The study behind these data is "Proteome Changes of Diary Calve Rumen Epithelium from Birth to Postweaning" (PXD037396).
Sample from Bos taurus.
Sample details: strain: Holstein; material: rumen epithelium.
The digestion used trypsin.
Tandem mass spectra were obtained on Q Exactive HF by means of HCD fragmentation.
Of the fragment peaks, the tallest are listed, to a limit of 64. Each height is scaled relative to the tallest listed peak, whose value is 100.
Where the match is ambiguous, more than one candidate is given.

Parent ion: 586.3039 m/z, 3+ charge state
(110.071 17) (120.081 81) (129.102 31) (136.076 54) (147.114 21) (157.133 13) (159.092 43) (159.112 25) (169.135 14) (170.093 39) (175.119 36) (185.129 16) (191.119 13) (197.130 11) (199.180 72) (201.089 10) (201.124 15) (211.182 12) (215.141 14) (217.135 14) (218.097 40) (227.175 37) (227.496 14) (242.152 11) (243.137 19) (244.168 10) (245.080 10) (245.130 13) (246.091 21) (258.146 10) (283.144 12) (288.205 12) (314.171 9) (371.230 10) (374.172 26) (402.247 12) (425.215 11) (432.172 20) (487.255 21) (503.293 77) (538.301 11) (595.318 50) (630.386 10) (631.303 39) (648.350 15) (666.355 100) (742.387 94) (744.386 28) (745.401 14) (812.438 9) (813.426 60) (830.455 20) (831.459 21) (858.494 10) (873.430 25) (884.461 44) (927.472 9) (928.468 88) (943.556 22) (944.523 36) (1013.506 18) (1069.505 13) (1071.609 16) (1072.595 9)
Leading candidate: KEPFELEAFYTNLR
Certainty: 0.99
Modifications: none; Elemental formula: C82H121N19O24; Calculated mass: 1755.8832 Da; Error: +3.8 ppm; Bonds covered: 10 of 13; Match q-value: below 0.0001; Source protein: Heat shock 70 kDa protein 4L (HSPA4L, A0A3Q1M7L5); Position in protein: 620-633; Species: Bos taurus; Stretches of unproven order: K1-E2, P3-E5
Annotated peaks:
(110.071 17) [none] (120.081 81) [Imm-F] (129.102 31) [none] (136.076 54) [Imm-Y] (147.114 21) [none] (157.133 13) [none] (159.092 43) [none] (159.112 25) [none] (169.135 14) [none] (170.093 39) [none] (175.119 36) [y1] (185.129 16) [none] (191.119 13) [none] (197.130 11) [none] (199.180 72) [none] (201.089 10) [none] (201.124 15) [none] (211.182 12) [none] (215.141 14) [none] (217.135 14) [none] (218.097 40) [none] (227.175 37) [none] (227.496 14) [none] (242.152 11) [none] (243.137 19) [none] (244.168 10) [none] (245.080 10) [none] (245.130 13) [none] (246.091 21) [none] (258.146 10) [b2] (283.144 12) [none] (288.205 12) [y2] (314.171 9) [LEA internal] (371.230 10) [none] (374.172 26) [EPF internal] (402.247 12) [y3] (425.215 11) [none] (432.172 20) [none] (487.255 21) [PFEL internal] (503.293 77) [y4] (538.301 11) [none] (595.318 50) [none] (630.386 10) [none] (631.303 39) [b5] (648.350 15) [y5-H2O] (666.355 100) [y5] (742.387 94) [none] (744.386 28) [b6] (745.401 14) [none] (812.438 9) [none] (813.426 60) [y6] (830.455 20) [none] (831.459 21) [none] (858.494 10) [none] (873.430 25) [b7] (884.461 44) [y7] (927.472 9) [none] (928.468 88) [none] (943.556 22) [none] (944.523 36) [none] (1013.506 18) [y8] (1069.505 13) [none] (1071.609 16) [none] (1072.595 9) [none]
Probable co-eluting peptide: NMWFGLYSR, charge 2, m/z 587.28; its peaks: b2 246.091, y3 425.215, b3 432.172, y4 538.301, y5 595.318, y6 742.387, y7 928.468